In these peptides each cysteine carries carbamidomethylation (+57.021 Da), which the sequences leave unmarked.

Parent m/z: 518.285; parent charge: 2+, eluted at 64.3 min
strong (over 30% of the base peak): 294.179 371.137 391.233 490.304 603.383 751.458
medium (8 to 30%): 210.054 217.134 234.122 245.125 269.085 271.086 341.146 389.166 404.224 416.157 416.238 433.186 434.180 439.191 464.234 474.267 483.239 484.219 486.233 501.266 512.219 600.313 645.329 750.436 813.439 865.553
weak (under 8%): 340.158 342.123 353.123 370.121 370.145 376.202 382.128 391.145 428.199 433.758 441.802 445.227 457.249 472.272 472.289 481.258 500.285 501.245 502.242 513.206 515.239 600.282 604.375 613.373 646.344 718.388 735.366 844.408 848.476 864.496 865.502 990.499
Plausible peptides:
#1 GNNFIVPFK (almost certain, 99%)
Modified residues: none
Formula: C50H74N12O12
Backbone bonds with an ion: 5 of 8
Stretches of unproven order: G1-N2, N3-F4, F8-K9
Explained peaks:
391.233  y3
490.304  y4
603.383  y5
294.179  y2
416.157  b4-NH3
645.329  b6
474.267  internal-NFIV
433.186  b4
269.085  b3-NH3
472.289  y4-H2O
481.258  y8-NH3²⁺
864.496  y7

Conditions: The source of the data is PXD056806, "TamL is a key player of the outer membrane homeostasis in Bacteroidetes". Species of origin: Flavobacterium johnsoniae. Enzyme used for proteolysis: trypsin. Mass spectrometer: timsTOF Pro.